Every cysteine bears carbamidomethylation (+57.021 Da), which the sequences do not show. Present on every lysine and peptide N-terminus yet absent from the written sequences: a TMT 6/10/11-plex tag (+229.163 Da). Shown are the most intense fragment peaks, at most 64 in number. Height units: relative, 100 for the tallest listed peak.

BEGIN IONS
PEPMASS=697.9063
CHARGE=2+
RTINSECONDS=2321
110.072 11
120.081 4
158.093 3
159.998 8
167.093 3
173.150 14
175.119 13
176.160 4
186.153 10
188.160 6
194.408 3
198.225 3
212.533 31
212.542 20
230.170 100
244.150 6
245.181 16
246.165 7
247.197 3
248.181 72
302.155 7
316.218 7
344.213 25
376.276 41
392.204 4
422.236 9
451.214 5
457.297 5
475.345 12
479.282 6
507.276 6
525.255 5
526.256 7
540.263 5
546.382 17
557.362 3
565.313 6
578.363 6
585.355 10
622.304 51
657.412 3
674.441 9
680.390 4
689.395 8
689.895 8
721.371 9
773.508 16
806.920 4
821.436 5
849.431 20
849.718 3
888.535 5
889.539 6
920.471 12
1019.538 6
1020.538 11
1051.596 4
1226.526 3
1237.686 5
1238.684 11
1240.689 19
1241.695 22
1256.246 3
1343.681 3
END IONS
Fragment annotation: y1 376.276, y2 475.345, y3 546.382, y4 674.441, y5 773.508, y6 888.535, y7 1051.596, b1 344.213, b2 507.276, b3 622.304, b4 721.371, b5 849.431, b6 920.471, b7 1019.538, y4-NH3 657.412, a1 316.218, a2 479.282, a5 821.436, p-NH3^2+ 689.395, whole tag 230.170, p-NH3^2+ isotope 689.895, y6 isotope 889.539
Sequences that fit:
- NYDVQAVK (0.99)
Modifications: only the fixed ones; Calculated mass: 1393.7971 Da; Precursor mass error: +0.7 ppm; Organism: Synechococcus elongatus; Observed mass: 1393.798 Da; Order not fixed by the main ion series: none

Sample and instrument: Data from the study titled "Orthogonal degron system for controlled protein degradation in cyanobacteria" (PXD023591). The sample was obtained from Synechococcus elongatus PCC 7942 = FACHB-805. Experimental condition: strain: PCC 7942; method: TMT labelling, nanoLC-MS/MS Q Exactive HF-X, HCD DDA; mixed conditions: uninduced, 2 h induced, 4 h induced degron system (3 replicates each). Enzymatic digestion was performed using trypsin.